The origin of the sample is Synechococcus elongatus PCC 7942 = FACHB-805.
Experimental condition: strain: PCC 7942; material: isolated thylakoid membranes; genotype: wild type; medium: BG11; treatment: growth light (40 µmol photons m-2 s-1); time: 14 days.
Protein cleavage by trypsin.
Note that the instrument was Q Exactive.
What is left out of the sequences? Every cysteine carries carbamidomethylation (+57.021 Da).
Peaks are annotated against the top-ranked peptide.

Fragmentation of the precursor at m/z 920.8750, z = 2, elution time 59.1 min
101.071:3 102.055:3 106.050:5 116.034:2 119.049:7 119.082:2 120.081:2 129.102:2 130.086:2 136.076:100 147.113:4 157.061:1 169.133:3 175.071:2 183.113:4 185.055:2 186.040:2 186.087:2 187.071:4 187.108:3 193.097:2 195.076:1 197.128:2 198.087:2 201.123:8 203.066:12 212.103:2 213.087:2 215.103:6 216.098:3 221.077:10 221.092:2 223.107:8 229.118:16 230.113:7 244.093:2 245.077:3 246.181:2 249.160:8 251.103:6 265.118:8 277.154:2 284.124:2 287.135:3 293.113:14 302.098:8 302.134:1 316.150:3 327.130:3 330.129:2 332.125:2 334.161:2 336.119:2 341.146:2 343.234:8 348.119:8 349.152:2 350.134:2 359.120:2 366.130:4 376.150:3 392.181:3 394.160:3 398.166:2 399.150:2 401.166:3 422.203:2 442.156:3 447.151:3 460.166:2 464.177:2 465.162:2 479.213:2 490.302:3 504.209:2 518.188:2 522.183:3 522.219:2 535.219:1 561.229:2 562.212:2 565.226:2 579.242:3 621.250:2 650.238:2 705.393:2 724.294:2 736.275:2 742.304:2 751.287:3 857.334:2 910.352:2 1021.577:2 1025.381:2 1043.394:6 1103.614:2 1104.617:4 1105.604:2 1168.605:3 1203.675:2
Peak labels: y1 +S (106.05), y2 +D (221.08), y3 +I (334.16), b2 +YE (293.11), b3 +T (394.16), b4 +Q (522.22), b5 +G (579.24), b6 +Y (742.30), b7 +D (857.33), b9 +AD (1043.39), y2-H2O (203.07), y3-H2O (316.15), y4-H2O (479.21), b3-H2O (376.15), b4-H2O (504.21), b5-H2O (561.23), b5-NH3 (562.21), b6-H2O (724.29), b8-H2O (910.35), b9-H2O (1025.38), a2 (265.12), internal QG (186.09), internal DA (187.07), internal DV-CO (187.11), internal GY-CO (193.10), internal ID-CO (201.12), internal TQ-H2O (212.10), internal DV (215.10), internal GY (221.09), internal SY-CO (223.11), internal ID (229.12), internal TQ (230.11), internal YI-CO (249.16), internal SY (251.10), internal YI (277.15), internal VDS-H2O (284.12), internal TQG (287.14), internal DAD (302.10), internal VDS (302.13), internal DVD (330.13), internal GYD (336.12), internal DSY-H2O (348.12), internal QGY (349.15), internal YDA (350.13), internal DSY (366.13), internal YID (392.18), internal DADV (401.17), internal QGYD (464.18), internal YDAD (465.16), immonium Q (101.07), immonium E (102.06), immonium Y (136.08)
Candidate peptides:
1. YETQGYDADVDSYIDS - 99%
Modified residues: none; Formula: C79H109N17O34; Monoisotopic mass: 1839.7323 Da; Matched intensity: 73%; Bond coverage: 10 of 15; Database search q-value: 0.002; Termini: one end was not made by the enzyme